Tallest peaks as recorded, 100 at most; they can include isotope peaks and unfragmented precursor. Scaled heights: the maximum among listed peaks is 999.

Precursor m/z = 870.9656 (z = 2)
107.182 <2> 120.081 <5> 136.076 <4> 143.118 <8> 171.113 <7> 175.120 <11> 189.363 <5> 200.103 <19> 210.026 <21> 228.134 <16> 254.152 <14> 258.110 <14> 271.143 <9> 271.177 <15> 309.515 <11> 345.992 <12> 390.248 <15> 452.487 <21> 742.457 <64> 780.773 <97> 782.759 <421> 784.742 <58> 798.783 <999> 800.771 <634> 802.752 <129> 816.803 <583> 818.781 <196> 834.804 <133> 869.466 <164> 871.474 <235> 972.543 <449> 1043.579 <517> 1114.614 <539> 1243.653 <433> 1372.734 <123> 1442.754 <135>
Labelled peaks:
1114.614 → y12
1043.579 → y11
972.543 → y10
1243.653 → y13
1442.754 → y15
742.457 → y8
200.103 → internal GAA
228.134 → b3
175.120 → y1
143.118 → a2
171.113 → b2
Best hit: AVGAAQEAATEAIAAAAVR, probability 0.90
Elemental formula: C73H125N23O26 | Error: +0.0 ppm | Matched intensity: 36% | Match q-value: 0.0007 | Protein's organism: Chlamydomonas reinhardtii | Observed mass: 1739.917 Da | Order taken from the database: A1-V2, A5-Q6, T10-E11, A12-V18

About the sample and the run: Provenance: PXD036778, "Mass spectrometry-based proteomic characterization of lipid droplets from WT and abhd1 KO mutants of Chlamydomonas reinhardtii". Material from Chlamydomonas reinhardtii was analysed. Sample details: material: isolated lipid droplets; treatment: nitrogen starvation; genotype: wild type. Digested with trypsin. Spectra were acquired on Q Exactive HF.